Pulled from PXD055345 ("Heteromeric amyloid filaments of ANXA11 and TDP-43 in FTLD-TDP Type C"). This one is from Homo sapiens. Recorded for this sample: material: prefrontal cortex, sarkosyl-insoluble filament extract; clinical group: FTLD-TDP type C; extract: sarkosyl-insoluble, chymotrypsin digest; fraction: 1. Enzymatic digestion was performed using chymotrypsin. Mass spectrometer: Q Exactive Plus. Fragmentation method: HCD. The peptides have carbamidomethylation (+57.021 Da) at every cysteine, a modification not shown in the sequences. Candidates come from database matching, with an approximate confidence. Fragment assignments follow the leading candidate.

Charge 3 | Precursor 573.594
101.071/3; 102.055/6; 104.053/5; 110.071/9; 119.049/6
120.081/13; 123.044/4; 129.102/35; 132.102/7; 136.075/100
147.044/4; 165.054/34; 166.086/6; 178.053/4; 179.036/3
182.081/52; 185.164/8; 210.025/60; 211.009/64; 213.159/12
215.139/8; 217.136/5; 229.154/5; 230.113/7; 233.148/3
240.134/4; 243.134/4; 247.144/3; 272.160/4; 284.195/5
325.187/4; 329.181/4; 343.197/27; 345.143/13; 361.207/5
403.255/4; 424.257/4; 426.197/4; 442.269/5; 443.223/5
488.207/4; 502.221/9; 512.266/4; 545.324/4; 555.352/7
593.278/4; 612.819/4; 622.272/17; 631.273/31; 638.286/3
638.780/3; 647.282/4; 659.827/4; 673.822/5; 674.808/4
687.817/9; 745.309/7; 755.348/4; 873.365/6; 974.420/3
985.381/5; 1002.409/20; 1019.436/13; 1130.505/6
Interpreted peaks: 182.081 y_1; 345.143 y_2; 502.221 b_4; 745.309 b_6; 873.365 b_7; 1002.409 b_8; 1130.505 b_9; 687.817 b_11²⁺; 985.381 b_8-NH3; 622.272 b_10-H2O²⁺; 974.420 a_8; 101.071 immonium Q; 102.055 immonium E; 104.053 immonium M; 136.075 immonium Y
Hits:
1) RSEEENQEKMIYY (99%)
Modified residues: none
Molecular formula: C73H111N19O27S
Share of listed intensity explained: 35%
Cleavages seen: 7 of 12
From protein: Serine/threonine-protein kinase BRSK1 (BRSK1, Q8TDC3)
Residues: 340-352
Organism: Homo sapiens